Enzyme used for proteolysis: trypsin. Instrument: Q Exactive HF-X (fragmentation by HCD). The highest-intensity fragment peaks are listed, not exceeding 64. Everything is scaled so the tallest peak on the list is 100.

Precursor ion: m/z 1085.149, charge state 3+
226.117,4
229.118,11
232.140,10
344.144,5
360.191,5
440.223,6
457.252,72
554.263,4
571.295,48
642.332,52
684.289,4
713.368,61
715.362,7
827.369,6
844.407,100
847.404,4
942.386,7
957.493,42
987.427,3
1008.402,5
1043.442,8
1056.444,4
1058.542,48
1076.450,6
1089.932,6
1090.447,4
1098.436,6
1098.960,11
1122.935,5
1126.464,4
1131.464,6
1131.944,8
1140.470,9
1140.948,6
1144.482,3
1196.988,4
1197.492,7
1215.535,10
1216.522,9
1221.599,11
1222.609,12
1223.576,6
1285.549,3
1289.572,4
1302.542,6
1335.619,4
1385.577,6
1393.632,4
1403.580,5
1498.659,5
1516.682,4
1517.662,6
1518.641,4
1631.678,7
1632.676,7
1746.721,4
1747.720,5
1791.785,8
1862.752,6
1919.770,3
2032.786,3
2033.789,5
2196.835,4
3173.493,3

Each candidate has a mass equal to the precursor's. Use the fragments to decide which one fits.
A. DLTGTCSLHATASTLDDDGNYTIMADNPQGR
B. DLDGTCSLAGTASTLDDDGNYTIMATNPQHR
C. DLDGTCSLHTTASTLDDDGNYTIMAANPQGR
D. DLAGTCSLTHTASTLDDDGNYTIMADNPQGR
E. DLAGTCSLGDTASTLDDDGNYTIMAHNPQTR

C (DLDGTCSLHTTASTLDDDGNYTIMAANPQGR). Matching b and y ions: 5 for A, 2 for B, 19 for C, 5 for D and 1 for E.

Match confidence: 99%
Fragment ions: {"226.12": "int. PQ", "229.12": "b2", "232.14": "y2", "344.14": "b3", "440.22": "y4-NH3", "457.25": "y4", "554.26": "y5-NH3", "571.30": "y5", "642.33": "y6", "713.37": "y7", "827.37": "y8-NH3", "844.41": "y8", "942.39": "b9", "957.49": "y9", "1008.40": "b20-NH3++", "1043.44": "b10", "1058.54": "y10", "1089.93": "b21-NH3++", "1098.44": "b21++", "1126.46": "b11-H2O", "1140.47": "b22-NH3++", "1144.48": "b11", "1196.99": "b23-NH3++", "1197.49": "b23-NH3++ M+1", "1215.54": "b12", "1216.52": "y23-NH3++", "1221.60": "y11", "1222.61": "y11 M+1", "1302.54": "b13", "1385.58": "b14-H2O", "1498.66": "b15-H2O", "1516.68": "b15", "1746.72": "b17", "1747.72": "b17 M+1"}